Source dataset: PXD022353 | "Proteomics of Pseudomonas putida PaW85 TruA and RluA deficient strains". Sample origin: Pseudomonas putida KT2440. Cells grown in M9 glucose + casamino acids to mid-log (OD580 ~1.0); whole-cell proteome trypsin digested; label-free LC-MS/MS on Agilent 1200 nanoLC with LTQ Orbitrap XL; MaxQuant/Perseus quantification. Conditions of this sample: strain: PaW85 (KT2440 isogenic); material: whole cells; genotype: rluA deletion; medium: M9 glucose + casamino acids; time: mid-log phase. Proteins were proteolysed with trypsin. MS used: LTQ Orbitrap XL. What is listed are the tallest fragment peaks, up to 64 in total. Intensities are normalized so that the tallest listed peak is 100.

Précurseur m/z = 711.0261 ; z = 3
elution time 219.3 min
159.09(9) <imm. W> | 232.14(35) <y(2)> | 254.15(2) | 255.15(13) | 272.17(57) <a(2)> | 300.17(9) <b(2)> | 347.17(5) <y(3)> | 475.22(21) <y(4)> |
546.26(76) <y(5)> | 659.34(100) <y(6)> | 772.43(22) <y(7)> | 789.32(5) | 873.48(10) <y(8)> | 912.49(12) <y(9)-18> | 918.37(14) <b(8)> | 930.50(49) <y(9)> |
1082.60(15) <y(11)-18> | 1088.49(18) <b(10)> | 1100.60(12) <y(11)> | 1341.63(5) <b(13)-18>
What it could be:
- WISDSEAELGLGTILAQDGR: very high, 99%
Elemental formula: C92H147N25O33; Theoretical neutral mass: 2130.0593 Da; Explained intensity: 96%; Backbone bonds with an ion: 12 of 19; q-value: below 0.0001; Species: Pseudomonas putida; Residues whose order the peaks leave open: W1-I2, S3-E8, G19-R20